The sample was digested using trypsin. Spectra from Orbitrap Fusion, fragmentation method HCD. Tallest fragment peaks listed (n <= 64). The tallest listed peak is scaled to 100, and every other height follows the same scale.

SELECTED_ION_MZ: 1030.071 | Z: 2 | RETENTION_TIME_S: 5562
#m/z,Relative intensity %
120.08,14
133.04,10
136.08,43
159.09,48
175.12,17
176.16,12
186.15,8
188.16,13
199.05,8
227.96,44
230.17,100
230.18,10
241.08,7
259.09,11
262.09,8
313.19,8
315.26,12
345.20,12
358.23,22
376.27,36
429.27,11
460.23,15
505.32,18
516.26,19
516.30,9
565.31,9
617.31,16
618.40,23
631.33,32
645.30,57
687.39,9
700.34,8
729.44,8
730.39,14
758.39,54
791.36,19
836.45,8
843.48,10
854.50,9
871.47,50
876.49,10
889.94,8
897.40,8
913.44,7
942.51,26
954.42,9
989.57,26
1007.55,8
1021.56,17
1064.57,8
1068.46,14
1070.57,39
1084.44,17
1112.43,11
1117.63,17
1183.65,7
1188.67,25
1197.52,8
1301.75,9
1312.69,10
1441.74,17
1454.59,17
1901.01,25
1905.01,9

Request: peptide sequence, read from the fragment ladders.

Precursor (2+) at m/z 1030.071: neutral mass 2058.127 Da.

y ions, from the C-terminus, starting at water plus a proton (19.018):
y1 376.27: +357.25 = K(+229.16)
y2 505.32: +129.05 = E
y3 618.40: +113.08 = L/I
y5 876.49: +258.09 = possibly E + E
y6 989.57: +113.08 = L/I
y7 1117.63: +128.06 = Q
y8 1188.67: +71.04 = A
y9 1301.75: +113.08 = L/I
Remaining mass between the last y ion and MH+: 757.38 = unidentified residues

b series (read from the N-terminus; start 1.007, a proton):
b1 345.20: +344.19 = D with the terminal +229.16
b3 516.26: +171.06 = maybe G + N; order not shown
b4 645.30: +129.04 = E
b5 758.39: +113.09 = L/I
b6 871.47: +113.08 = L/I
b7 942.51: +71.04 = A
b8 1070.57: +128.06 = Q
b9 1183.65: +113.08 = L/I
b10 1312.69: +129.04 = E
b11 1441.74: +129.05 = E
From the last b ion to the whole peptide (MH+ - H2O): 599.38 = unidentified residues

These steps get as far as (+229.16)-D<gap 171.06>ELLAQLEELEK(+229.16), leaving the gaps open. L = Leu or Ile.

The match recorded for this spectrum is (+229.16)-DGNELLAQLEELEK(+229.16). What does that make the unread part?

The gap of 171.06 is GN, calculated 171.064.
The peptide's calculated mass is 2058.125 Da.

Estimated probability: 99%
Identified fragments: {"whole tag": 230.17, "internal-EE-H2O": 241.08, "internal-EE": 259.09, "internal-LAQ": 313.19, "b1": 345.20, "y1": 376.27, "y2": 505.32, "b3": 516.26, "a4": 617.31, "y3": 618.40, "b4": 645.30, "y4-H2O": 729.44, "a5": 730.39, "b5": 758.39, "a6": 843.48, "b6": 871.47, "y5": 876.49, "b7": 942.51, "y6": 989.57, "prec-NH3++": 1021.56, "b8": 1070.57, "y7": 1117.63, "b9": 1183.65, "y8": 1188.67, "y9": 1301.75, "b10": 1312.69, "b11": 1441.74}